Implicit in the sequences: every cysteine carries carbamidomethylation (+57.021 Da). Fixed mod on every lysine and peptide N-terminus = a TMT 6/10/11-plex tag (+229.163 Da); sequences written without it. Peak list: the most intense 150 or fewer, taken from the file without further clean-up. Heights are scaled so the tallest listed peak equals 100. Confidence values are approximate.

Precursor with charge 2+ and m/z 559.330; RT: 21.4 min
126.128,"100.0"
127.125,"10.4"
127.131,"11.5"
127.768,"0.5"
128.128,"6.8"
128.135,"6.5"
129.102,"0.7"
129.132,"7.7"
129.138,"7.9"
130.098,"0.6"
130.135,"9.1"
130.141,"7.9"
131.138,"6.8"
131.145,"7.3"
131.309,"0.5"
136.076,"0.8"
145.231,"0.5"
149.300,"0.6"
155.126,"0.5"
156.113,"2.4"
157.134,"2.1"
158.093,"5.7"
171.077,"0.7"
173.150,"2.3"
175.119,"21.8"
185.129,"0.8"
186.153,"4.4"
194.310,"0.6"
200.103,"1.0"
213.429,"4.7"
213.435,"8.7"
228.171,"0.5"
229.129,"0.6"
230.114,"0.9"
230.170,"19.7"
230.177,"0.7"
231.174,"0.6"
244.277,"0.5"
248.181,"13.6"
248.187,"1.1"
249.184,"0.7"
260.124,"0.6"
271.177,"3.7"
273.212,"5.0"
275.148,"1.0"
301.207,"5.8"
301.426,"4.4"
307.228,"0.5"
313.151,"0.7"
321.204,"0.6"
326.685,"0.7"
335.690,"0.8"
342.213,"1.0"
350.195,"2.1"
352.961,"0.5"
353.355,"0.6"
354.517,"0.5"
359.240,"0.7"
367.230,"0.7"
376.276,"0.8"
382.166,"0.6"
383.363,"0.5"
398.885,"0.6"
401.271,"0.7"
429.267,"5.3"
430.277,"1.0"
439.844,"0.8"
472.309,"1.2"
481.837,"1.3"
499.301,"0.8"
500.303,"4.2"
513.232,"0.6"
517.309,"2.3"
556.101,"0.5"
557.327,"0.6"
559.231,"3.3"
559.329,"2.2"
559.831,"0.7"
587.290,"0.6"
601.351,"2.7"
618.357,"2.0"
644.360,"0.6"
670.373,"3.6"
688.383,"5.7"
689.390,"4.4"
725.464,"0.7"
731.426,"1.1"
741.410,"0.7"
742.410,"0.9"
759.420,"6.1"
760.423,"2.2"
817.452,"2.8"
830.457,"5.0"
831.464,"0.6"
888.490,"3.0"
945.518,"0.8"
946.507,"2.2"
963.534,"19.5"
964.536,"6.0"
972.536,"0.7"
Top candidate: AQATSAALR
Est. probability: 0.99
Monoisotopic mass: 1116.6454 Da | Explained intensity: 75% | Residues the ladder does not order: none
Peak assignments:
- 126.128: reporter
- 175.119: y1
- 230.170: intact tag
- 127.131: reporter
- 127.125: reporter
- 130.135: reporter
- 130.141: reporter
- 129.138: reporter
- 129.132: reporter
- 131.145: reporter
- 128.128: reporter
- 131.138: reporter
- 128.135: reporter
- 759.420: b6
- 301.207: b1
- 688.383: b5
- 158.093: y1-NH3
- 429.267: b2
- 273.212: a1
- 830.457: b7
- 689.390: b5 isotope
- 500.303: b3
- 271.177: y2-NH3
- 670.373: b5-H2O
- 817.452: y8
- 601.351: b4
- 517.309: y5
- 559.329: parent++
- 760.423: b6 isotope
- 157.134: internal AL-CO
- 618.357: y6
- 472.309: a3
- 731.426: a6
- 342.213: y3-NH3
- 200.103: internal QA
- 430.277: y4
- 230.114: internal SAA
- 185.129: internal AL
- 499.301: y5-H2O
- 741.410: b6-H2O
- 401.271: a2
- 559.831: parent++ isotope
- 359.240: y3
- 231.174: intact tag isotope
- 831.464: b7 isotope
- 260.124: internal ATS

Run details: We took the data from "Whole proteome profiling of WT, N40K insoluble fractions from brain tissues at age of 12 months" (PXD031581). The specimen is from Mus musculus. The protease used was trypsin. Peptides were fragmented with HCD and the spectra were recorded on Q Exactive HF.